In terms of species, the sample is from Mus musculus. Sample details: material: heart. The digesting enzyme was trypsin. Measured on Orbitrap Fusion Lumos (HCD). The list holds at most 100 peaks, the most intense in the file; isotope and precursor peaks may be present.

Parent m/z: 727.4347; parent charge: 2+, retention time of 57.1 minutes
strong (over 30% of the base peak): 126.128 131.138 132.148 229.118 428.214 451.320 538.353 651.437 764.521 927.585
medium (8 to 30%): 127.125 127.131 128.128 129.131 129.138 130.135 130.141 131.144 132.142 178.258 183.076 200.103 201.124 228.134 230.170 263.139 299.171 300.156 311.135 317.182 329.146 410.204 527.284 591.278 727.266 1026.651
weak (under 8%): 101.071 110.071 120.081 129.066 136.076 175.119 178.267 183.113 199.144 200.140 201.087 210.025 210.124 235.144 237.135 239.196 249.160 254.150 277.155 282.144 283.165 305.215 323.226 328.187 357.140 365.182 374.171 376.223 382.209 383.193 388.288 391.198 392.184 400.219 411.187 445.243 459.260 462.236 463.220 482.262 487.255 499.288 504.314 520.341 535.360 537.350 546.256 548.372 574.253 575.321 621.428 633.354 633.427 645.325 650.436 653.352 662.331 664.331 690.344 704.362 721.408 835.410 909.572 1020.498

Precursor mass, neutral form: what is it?
1452.855 Da, the result of (m/z minus 1.00728) times 2.

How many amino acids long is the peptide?
Its length is 10 residues.

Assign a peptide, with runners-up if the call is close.
VEAQVYILSK(tmtpro)
Probability correct: 99%

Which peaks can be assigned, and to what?
101.071 → Imm-Q
126.128 → reporter
127.125 → reporter
127.131 → reporter
128.128 → reporter
129.131 → reporter
129.138 → reporter
130.135 → reporter
130.141 → reporter
131.138 → reporter
131.144 → reporter
132.142 → reporter
132.148 → reporter
136.076 → Imm-Y
183.076 → EA-H2O internal
200.103 → AQ internal
200.140 → QV-CO internal
201.087 → EA internal
201.124 → a2
228.134 → QV internal
229.118 → b2
235.144 → VY-CO internal
249.160 → YI-CO internal
263.139 → VY internal
277.155 → YI internal
282.144 → b3-H2O
299.171 → AQV internal
300.156 → b3
305.215 → whole tag
311.135 → EAQ-H2O internal
329.146 → EAQ internal
376.223 → VYI internal
391.198 → QVY internal
400.219 → a4
410.204 → b4-H2O
411.187 → b4-NH3
428.214 → b4
451.320 → y1
462.236 → AQVY internal
499.288 → a5
520.341 → y2-H2O
527.284 → b5
538.353 → y2
633.427 → y3-H2O
651.437 → y3
690.344 → b6
764.521 → y4
909.572 → y5-H2O
927.585 → y5
1026.651 → y6